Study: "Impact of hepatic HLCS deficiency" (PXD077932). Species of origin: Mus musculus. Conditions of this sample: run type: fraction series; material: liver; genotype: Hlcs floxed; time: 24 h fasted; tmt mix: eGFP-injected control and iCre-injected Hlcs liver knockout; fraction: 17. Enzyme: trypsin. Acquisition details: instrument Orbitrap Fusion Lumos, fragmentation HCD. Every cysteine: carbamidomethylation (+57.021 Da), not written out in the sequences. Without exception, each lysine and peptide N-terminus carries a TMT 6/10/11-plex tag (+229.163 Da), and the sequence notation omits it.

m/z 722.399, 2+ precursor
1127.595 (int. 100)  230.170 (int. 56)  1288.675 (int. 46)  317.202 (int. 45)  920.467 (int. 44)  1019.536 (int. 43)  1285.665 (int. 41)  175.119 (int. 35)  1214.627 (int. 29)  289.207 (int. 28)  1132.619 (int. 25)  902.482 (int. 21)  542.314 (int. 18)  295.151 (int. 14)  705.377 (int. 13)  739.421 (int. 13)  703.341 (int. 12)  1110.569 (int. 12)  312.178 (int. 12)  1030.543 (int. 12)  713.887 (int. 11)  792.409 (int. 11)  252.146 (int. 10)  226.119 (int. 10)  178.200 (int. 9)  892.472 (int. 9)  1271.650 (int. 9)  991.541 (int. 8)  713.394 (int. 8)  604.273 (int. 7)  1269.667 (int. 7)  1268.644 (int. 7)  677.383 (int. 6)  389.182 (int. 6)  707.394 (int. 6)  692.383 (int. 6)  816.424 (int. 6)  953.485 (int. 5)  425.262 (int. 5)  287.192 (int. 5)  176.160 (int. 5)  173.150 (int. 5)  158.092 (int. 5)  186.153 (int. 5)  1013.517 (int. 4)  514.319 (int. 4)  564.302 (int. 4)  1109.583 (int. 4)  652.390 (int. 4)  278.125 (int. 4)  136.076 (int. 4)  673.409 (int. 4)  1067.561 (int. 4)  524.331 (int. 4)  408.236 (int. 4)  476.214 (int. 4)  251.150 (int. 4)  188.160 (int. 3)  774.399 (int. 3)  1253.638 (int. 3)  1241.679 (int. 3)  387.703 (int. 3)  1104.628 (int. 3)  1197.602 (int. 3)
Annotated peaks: 1127.595 (y9), 230.170 (intact tag), 317.202 (b1), 920.467 (b6), 1019.536 (b7), 175.119 (y1), 289.207 (a1), 1132.619 (b8), 902.482 (y7), 542.314 (b3), 295.151 (y2-17), 705.377 (b4), 739.421 (y6), 703.341 (internal PQYSQV), 1110.569 (y9-17), 312.178 (y2), 1030.543 (y8), 713.887 (precursor-17^2+), 792.409 (b5), 226.119 (internal PQ), 892.472 (a6), 991.541 (a7), 713.394 (precursor-18^2+), 604.273 (internal PQYSQ), 677.383 (a4), 389.182 (internal PQY), 425.262 (y3), 158.092 (y1-17), 1013.517 (y8-17), 514.319 (a3), 564.302 (y9^2+), 1109.583 (y9-18), 652.390 (y5), 136.076 (imm Y), 524.331 (y4), 408.236 (y3-17), 476.214 (internal PQYS), 251.150 (internal IH), 774.399 (b5-18), 1104.628 (a8)
Proposed peptide: SPQYSQVIHR - very high, 99%
Molecular formula: C61[13C]4H103N18[15N]O18; Share of listed intensity explained: 74%; Cleavages seen: 9 of 9; Residues whose order the peaks leave open: none